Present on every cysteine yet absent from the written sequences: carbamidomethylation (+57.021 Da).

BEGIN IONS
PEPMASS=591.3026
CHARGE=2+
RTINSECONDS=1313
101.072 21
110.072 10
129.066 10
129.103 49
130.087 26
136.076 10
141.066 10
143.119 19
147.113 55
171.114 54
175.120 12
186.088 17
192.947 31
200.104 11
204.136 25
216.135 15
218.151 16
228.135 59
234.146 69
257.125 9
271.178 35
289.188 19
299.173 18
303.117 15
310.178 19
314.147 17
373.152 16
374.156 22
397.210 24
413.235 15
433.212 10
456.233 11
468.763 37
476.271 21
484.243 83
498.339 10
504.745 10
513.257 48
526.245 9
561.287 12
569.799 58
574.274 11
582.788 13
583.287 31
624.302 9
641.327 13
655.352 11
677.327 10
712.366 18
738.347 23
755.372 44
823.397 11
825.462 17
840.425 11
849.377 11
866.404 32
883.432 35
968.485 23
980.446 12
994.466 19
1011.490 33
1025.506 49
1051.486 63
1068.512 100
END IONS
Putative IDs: {"IGGAQNR[Deamidated]SYSK": "high"}
Share of listed intensity explained: 61%
Backbone bonds with an ion: 10 of 10
Protein: Macrophage migration inhibitory factor (MIF, P14174)
Residues: 68-78
Stretches of unproven order: none
Ion assignments:
Q immonium 101.072
int GA 129.066
y1-H2O+ 129.103
y1-NH3+ 130.087
Y immonium 136.076
a2+ 143.119
y1+ 147.113
b2+ 171.114
int GGA 186.088
int AQ 200.104
y2-H2O+ 216.135
b3+ 228.135
y2+ 234.146
int GAQ 257.125
a4+ 271.178
b4+ 299.173
int AQN 314.147
y3+ 397.210
y7-H2O++ 433.212
y4+ 484.243
y10-NH3++ 526.245
precursor-NH3++ 582.788
y5-NH3+ 624.302
y5+ 641.327
y6-NH3+ 738.347
y6+ 755.372
y7-NH3+ 866.404
y7+ 883.432
y9-NH3+ 994.466
y9+ 1011.490
y10-NH3+ 1051.486
y10+ 1068.512

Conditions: Biological source: Homo sapiens. The peptides result from digestion with trypsin. Which fragmentation method? HCD.